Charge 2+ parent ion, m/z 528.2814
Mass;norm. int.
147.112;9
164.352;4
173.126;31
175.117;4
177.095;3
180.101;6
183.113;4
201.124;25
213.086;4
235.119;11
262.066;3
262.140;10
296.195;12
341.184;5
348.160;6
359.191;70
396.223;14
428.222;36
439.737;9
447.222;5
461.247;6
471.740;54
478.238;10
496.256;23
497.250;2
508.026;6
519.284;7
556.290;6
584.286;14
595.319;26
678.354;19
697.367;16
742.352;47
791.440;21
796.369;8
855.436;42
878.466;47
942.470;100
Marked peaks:
147.112  y1 +K
262.140  y2 +D
359.191  y3 +P
496.256  y4 +H
595.319  y5 +V
742.352  y6 +M(+15.99)
855.436  y7 +L
428.222  y7^2
942.470  y8 +S
471.740  y8^2
201.124  b2 +IS
461.247  b4 +LM(+15.99)
697.367  b6 +VH
341.184  y3-18
478.238  y4-18
678.354  y6-64
791.440  y7-64
396.223  y7-64^2
878.466  y8-64
439.737  y8-64^2
183.113  b2-18
296.195  b3-18
173.126  a2
213.086  int(PD)
235.119  int(HP)
348.160  int(SLM(+15.99))
497.250  int(LM(+15.99)VH)
Peptide candidates:
- ISLM(+15.99)VHPDK (confidence 99%)
Formula: C46H78N12O14S
Matched intensity: 91%
Bonds covered: 8 of 8
Observed mass: 1054.548 Da
Order not fixed by the main ion series: none

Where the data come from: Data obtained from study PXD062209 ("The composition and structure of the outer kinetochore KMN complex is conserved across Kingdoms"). Taxonomy: Arabidopsis thaliana. Cleavage enzyme: trypsin. The instrument used was Q Exactive.